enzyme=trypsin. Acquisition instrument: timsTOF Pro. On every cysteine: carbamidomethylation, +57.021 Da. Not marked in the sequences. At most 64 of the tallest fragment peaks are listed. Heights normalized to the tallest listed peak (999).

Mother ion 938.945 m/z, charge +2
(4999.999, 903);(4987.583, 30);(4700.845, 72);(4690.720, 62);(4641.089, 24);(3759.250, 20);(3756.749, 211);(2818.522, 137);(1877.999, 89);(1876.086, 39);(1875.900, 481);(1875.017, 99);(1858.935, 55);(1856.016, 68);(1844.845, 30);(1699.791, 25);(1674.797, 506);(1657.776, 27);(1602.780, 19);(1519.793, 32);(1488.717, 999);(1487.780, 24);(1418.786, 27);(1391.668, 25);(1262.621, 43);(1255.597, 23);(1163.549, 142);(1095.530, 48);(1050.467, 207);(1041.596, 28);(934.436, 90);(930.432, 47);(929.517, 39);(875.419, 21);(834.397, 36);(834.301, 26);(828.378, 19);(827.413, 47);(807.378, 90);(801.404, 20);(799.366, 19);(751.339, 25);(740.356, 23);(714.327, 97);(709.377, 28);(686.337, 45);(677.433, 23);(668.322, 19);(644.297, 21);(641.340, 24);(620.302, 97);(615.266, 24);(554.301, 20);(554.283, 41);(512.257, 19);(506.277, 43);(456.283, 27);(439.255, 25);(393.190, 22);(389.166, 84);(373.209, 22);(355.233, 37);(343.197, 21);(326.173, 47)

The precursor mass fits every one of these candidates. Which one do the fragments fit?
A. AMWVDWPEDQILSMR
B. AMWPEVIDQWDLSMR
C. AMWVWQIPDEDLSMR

Choice B, AMWPEVIDQWDLSMR. Matched b and y ions by option: 5 for A, 13 for B and 5 for C.

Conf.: very strong, 99%
Labelled peaks: {"326.173": "int PEV", "389.166": "b3", "393.190": "y3", "439.255": "int PEVI", "506.277": "y4", "554.283": "int PEVID", "615.266": "b5", "686.337": "a6", "714.327": "b6", "807.378": "y6", "827.413": "b7", "930.432": "prec-NH3(2+)", "1050.467": "y8", "1163.549": "y9", "1262.621": "y10", "1391.668": "y11", "1488.717": "y12", "1657.776": "y13-NH3", "1674.797": "y13"}